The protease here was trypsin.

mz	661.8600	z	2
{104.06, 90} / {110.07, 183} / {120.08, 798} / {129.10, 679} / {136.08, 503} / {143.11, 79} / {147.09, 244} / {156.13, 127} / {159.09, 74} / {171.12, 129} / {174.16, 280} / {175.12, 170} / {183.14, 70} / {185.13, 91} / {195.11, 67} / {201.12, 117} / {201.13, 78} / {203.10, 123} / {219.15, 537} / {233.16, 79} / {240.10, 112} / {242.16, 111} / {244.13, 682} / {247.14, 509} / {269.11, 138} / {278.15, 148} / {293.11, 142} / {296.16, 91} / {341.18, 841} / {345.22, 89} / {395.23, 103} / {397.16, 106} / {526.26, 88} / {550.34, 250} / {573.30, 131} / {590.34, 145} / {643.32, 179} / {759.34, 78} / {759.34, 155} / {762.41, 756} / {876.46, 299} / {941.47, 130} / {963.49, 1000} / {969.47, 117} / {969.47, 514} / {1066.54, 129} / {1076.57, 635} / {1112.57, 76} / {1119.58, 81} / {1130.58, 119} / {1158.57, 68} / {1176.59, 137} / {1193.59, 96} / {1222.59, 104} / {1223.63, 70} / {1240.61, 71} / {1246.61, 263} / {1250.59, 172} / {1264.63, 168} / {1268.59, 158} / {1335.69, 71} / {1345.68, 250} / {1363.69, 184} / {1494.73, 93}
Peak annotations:
- y8, 963.49
- imm(F), 120.08
- y6, 762.41
- y9, 1076.57
- a2, 219.15
- b2, 247.14
- imm(Y), 136.08
- y7, 876.46
- y4, 550.34
- y1, 175.12
- b10-H2O, 1130.58
- y10, 1223.63
Top candidate: VFISNPDLVYR
Confidence in the match: 99%
Modifications: none | Elemental formula: C62H95N15O17 | Error: +1.8 ppm | Intensity explained: 39% | Backbone bonds with an ion: 7 of 10 | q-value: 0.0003 | Neutral mass: 1321.705 Da | Residues the ladder does not order: P6-D7, L8-Y10